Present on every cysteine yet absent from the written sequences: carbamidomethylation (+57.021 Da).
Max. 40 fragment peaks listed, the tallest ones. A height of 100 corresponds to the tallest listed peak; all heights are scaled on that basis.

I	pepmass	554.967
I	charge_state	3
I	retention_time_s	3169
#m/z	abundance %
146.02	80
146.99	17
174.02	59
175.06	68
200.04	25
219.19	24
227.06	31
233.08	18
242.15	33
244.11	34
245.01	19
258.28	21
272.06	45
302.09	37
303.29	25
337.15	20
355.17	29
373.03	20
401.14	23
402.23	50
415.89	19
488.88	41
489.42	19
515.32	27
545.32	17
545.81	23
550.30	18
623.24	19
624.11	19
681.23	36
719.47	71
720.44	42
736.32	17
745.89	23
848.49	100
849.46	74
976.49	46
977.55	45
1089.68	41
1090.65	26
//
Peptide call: [+42.0106]-MEDGVLKEGFLVKR, 0.99
Theoretical neutral mass: 1661.8811 Da; Backbone bonds with an ion: 8 of 13; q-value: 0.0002; Species: Homo sapiens; Neutral mass: 1661.879 Da; Order taken from the database: E2-V5, G9-F10, V12-K13
Peak identities: y1 +R 175.06, y3 +VK 402.23, y4 +L 515.32, y4^2 258.28, y6 +GF 719.47, y7 +E 848.49, y8 +K 976.49, y8^2 488.88, y9 +L 1089.68, y9^2 545.81, y13^2 745.89, b1 +[+42.0106]-M 174.02, a1 146.02, y7-H2O^2 or y11^3 415.89, y11^2 or b11-NH3^2 623.24, y12^2 or b12^2 681.23, y6+i 720.44, y9+i 1090.65

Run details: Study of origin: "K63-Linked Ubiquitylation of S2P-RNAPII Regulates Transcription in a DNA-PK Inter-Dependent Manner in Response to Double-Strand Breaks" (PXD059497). Sample species: Homo sapiens. Experimental condition: strain: U2OS; material: cell lysate immunoprecipitate; treatment: untreated control; antibody: control IgG; extract: immunoprecipitation, on-bead digestion. Digestion was done with trypsin. Fragmentation: HCD; instrument: Orbitrap Fusion Lumos. Fragments were measured at unit resolution, so match them within 0.5 m/z.